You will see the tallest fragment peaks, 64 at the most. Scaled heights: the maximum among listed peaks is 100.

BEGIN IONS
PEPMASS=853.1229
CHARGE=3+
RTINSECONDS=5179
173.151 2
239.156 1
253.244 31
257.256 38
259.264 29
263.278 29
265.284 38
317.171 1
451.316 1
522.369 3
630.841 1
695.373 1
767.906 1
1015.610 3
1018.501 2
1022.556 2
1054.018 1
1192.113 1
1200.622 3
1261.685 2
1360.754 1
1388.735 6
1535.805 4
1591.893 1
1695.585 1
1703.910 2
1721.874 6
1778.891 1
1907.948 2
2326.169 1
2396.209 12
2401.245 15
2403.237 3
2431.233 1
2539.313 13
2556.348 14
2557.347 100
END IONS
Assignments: 451.316 [y1+] | 1022.556 [y7+] | 1015.610 [b3+] | 630.841 [b5++] | 1388.735 [b6+] | 1535.805 [b7+] | 1721.874 [b9+] | 1778.891 [b10+] | 1907.948 [b11+] | 1018.501 [b12++] | 1054.018 [b13++] | 1360.754 [a6+] | 2557.347 [parent+]
Sequence: [TMTpro]-YK[TMTpro]DMNQFGEGEQAK[TMTpro]
Est. probability: 0.90
PTMs: a TMTpro tag on the N-terminus, a TMTpro tag on K2 and a TMTpro tag on K14
Molecular formula: C94[13C]21H180N22[15N]6O34S
Matched intensity: 35%
From protein: Vigilin (Hdlbp, G3H4V0)
Protein positions: 89-102
Protein's organism: Cricetulus griseus
Neutral mass: 2556.347 Da

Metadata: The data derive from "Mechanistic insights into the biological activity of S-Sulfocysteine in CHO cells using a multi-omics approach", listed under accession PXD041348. Organism(s): Cricetulus griseus. Recorded for this sample: run type: fraction series; strain: CHO-K1 GS; material: cells; extract: tryptic peptides, high pH reversed-phase fraction; fraction: fraction 3. Cleaved with trypsin. The spectra were recorded on timsTOF Pro.